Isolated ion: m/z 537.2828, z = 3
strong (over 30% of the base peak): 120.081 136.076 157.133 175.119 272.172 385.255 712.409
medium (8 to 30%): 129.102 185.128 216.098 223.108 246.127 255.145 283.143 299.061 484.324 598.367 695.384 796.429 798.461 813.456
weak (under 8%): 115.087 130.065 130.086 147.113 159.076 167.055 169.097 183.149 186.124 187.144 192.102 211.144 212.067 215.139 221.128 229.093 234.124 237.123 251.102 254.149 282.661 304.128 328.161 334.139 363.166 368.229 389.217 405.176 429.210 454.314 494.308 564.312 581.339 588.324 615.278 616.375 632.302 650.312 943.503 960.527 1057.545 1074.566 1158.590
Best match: IASYTNFTNNVLPR
Conf.: 0.99
Modified residues: none
Chemical formula: C72H112N20O22
Monoisotopic mass: 1608.8260 Da
Precursor error: +0.4 ppm
Explained intensity: 79%
Cleavages seen: 10 of 13
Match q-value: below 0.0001
Precursor neutral mass: 1608.827 Da
Residues the ladder does not order: I1-A2, S3-T5
Fragment annotation: {"120.081": "immonium F", "136.076": "immonium Y", "157.133": "a2", "159.076": "internal AS", "175.119": "y1", "183.149": "internal LP-CO", "185.128": "b2", "211.144": "internal LP", "216.098": "internal TN", "223.108": "internal SY-CO", "229.093": "internal NN", "251.102": "internal SY", "254.149": "b3-H2O", "255.145": "y2-NH3", "272.172": "y2", "328.161": "internal NNV", "363.166": "internal TNF", "368.229": "y3-NH3", "385.255": "y3", "429.210": "internal TNNV", "484.324": "y4", "581.339": "y5-NH3", "598.367": "y5", "632.302": "b6-H2O", "650.312": "b6", "695.384": "y6-NH3", "712.409": "y6", "796.429": "y7-NH3", "813.456": "y7", "943.503": "y8-NH3", "960.527": "y8", "1057.545": "y9-NH3", "1074.566": "y9", "1158.590": "y10-NH3"}

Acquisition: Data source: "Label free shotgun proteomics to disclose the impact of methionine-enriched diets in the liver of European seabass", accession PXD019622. Sample species: Dicentrarchus labrax. Sample conditions: material: liver; time: 85 days of feeding. Proteins were digested with trypsin. MS/MS acquired on Q Exactive.